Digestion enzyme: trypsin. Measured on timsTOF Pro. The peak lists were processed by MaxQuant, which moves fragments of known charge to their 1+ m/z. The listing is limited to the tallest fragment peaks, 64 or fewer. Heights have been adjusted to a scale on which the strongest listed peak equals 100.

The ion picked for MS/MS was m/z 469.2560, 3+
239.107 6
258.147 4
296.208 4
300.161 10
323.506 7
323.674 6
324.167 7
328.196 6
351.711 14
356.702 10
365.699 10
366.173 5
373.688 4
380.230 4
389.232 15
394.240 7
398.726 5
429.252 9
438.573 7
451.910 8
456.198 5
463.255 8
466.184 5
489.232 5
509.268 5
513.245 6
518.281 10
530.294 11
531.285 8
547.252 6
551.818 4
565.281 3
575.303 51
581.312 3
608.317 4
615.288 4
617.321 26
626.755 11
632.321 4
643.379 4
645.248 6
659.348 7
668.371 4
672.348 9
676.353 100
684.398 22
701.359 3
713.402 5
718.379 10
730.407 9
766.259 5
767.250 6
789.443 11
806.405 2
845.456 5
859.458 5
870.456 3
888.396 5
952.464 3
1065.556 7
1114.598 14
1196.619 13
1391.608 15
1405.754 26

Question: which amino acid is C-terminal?
K, lysine.

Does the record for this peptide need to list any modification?
Modifications to report: none.

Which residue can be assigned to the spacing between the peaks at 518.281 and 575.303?
The gap is 57.022, which matches glycine (G), residue mass 57.021.

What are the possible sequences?
GKKDTSITGELEK (confident)

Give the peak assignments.
258.15 -> y2-18, 296.21 -> b3-18, 300.16 -> b6-18^2, 356.70 -> b7-18^2, 389.23 -> y3, 429.25 -> b4, 463.26 -> prec-18^3, 509.27 -> b10^2, 518.28 -> y4, 530.29 -> b5, 575.30 -> y5, 617.32 -> b6, 676.35 -> y6, 730.41 -> b7, 789.44 -> y7, 859.46 -> y8-17, 870.46 -> b9-18, 1405.75 -> prec

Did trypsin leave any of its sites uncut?
2 altogether: after K2 and K3.